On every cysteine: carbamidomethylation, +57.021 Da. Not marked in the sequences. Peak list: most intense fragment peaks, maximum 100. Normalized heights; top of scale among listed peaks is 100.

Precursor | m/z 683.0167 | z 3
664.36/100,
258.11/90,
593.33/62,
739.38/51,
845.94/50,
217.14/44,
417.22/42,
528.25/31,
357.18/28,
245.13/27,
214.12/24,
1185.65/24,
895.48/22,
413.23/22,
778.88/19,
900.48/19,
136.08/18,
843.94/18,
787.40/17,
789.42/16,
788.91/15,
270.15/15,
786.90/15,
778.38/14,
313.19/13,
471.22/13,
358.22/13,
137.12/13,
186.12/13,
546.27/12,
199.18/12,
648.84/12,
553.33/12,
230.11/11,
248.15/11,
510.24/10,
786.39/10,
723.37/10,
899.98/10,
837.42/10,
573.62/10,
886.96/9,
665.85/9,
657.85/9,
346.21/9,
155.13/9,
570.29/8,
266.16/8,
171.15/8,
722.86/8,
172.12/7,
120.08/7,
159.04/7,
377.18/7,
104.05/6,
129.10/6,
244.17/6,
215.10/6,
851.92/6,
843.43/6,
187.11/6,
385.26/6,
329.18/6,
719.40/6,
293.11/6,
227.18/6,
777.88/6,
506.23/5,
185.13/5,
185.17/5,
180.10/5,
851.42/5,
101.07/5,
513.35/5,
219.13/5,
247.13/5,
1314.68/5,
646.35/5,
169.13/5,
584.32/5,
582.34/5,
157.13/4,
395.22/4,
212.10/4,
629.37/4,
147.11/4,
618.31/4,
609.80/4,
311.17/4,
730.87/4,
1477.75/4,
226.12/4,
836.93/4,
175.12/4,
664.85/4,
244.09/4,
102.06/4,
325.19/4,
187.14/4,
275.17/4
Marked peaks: y1+ +K at 147.11, y2+ +Q at 275.17, y3+ +A at 346.21, y5+ +HV at 582.34, y6+ +H at 719.40, y10+ at 1185.65, y10++ at 593.33, y11+ +E at 1314.68, y11++ at 657.85, y12+ +Y at 1477.75, y12++ at 739.38, y13++ +V at 788.91, y14++ +N at 845.94, y15++ +V at 895.48, b1+ +[Carbamyl]-D at 159.04, b2+ +V at 258.11, b3+ +V at 357.18, b4+ +N at 471.22, b5+ +V at 570.29, b14++ at 851.42, y1-H2O+ at 129.10, y11-H2O++ at 648.84, y12-NH3++ at 730.87, y14-H2O++ at 836.93, y14-NH3++ at 837.42, y15-NH3++ at 886.96, a2+ at 230.11, a3+ at 329.18, VVN internal at 313.19, NVY internal at 377.18, NVYE internal at 506.23, immonium Q at 101.07, immonium E at 102.06, immonium Y at 136.08, y13++ 13C at 789.42, b14++ 13C at 851.92
Peptide: [Carbamyl]-DVVNVYEPQLQHHVAQK (confidence 0.99)
PTMs: carbamylation on the N-terminus | Bond coverage: 12 of 16 | Source protein: UDP-N-acetylhexosamine pyrophosphorylase (UAP1, Q16222)

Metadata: The material is from Homo sapiens. Conditions of this sample: material: cells; strain: 143B.TK- and its rho0 derivative (mixed); method: SILAC labelling, Q Exactive; silac mix: rho0 cells versus parental 143B.TK- cells. Digest: trypsin. Tandem mass spectra were obtained by HCD.